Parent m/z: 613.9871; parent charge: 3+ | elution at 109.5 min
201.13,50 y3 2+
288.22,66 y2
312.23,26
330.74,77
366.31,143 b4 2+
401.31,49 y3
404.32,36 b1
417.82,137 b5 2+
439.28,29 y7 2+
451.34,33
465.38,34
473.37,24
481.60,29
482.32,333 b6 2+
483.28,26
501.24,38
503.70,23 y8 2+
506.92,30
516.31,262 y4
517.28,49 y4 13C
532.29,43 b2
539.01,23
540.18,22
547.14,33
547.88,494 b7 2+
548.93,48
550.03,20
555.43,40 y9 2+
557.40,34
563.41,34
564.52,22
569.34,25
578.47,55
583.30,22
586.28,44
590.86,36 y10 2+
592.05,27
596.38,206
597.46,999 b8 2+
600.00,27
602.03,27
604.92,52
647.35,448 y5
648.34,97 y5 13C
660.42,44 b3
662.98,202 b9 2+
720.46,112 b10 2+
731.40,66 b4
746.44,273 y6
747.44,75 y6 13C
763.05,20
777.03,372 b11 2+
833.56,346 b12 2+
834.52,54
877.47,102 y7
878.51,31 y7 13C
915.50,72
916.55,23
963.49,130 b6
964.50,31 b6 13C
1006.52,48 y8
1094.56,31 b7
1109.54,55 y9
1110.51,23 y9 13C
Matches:
* (tmtpro)-VQQACEMVMDILR (confident, 99%)
Modified residues: a TMTpro tag on the N-terminus; Chemical formula: C71[13C]7H135N19[15N]2O23S3; Monoisotopic mass: 1838.9377 Da; Precursor error: +0.9 ppm; Matched intensity: 81%; Cleavages seen: 12 of 12; Protein: Far upstream element-binding protein 2 (KHSRP, Q92945); Position in protein: 292-304; Protein's organism: Homo sapiens; Residues whose order the peaks leave open: none

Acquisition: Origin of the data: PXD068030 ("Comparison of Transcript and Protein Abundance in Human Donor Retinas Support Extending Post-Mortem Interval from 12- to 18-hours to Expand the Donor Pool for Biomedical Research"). Species sampled: Homo sapiens. Recorded for this sample: material: retina (macular punch inferior to fovea); mixed in multiplex: post-mortem interval 12 h and 18 h, 7 donors; fraction: high pH fraction 27% acetonitrile. Digested with trypsin. Which instrument and fragmentation? Orbitrap Eclipse and CID. Expect fragment mass errors of up to 0.5 m/z.